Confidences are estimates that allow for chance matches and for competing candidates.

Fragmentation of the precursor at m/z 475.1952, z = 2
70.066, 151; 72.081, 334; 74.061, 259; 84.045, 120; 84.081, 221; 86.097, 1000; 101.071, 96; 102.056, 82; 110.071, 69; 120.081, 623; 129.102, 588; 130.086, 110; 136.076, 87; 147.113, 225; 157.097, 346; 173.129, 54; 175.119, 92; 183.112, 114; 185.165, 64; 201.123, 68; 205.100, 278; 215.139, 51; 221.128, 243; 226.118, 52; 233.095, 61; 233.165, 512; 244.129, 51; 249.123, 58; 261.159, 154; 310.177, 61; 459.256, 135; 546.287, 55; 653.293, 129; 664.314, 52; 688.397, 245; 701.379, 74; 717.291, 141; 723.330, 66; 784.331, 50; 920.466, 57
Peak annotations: y1 at 147.11, y2 at 310.18, y5 at 717.29, b2 at 233.10, y1-H2O at 129.10, y1-NH3 at 130.09, y5-CH4SO at 653.29, y6-CH4SO at 784.33, a1 at 74.06, a2 at 205.10, imm(E-H2O) at 84.05, imm(K-NH3) at 84.08, imm(E) at 102.06, imm(Y) at 136.08
Ranking:
- TMEM[+15.9949]MYK 0.55
- TMEMM[+15.9949]YK 0.45

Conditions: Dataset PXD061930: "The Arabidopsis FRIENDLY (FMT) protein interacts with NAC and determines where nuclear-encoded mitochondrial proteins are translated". The analysed material came from Arabidopsis thaliana. Enzyme used for proteolysis: trypsin. The data come from Q Exactive Plus.